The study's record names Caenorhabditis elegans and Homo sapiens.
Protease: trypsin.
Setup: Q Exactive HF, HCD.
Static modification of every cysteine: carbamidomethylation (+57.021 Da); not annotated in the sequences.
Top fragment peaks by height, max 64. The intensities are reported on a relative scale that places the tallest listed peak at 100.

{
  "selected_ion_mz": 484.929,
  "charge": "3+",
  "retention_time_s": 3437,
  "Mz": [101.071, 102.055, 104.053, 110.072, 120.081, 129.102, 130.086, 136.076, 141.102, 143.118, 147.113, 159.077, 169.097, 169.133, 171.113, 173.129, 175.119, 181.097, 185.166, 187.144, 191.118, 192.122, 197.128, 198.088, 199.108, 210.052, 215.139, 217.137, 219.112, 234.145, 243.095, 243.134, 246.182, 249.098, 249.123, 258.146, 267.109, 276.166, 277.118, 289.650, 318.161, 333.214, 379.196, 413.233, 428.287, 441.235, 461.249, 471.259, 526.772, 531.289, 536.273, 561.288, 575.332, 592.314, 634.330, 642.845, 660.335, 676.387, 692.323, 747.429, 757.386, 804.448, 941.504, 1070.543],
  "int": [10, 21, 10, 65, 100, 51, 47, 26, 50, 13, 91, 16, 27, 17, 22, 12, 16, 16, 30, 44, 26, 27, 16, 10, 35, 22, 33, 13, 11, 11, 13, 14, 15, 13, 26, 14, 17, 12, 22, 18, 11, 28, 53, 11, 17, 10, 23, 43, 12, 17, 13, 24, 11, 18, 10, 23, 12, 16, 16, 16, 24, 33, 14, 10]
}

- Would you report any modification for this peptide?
  No, there is none to report.

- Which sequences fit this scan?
  APTIEHGATLESVK [very strong]

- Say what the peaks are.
  y1 (147.113); y2 (246.182); y3 (333.214); y5 (575.332); y6 (676.387); y7 (747.429); y8 (804.448); y9 (941.504); y9²⁺ (471.259); y10 (1070.543); y11²⁺ (592.314); y12²⁺ (642.845); y13³⁺ (461.249); b2 (169.097); y1-H2O (129.102); y1-NH3 (130.086); y10-H2O²⁺ (526.772); y12-NH3²⁺ (634.330); a2 (141.102); int PTIE (441.235); immonium E (102.055); immonium H (110.072)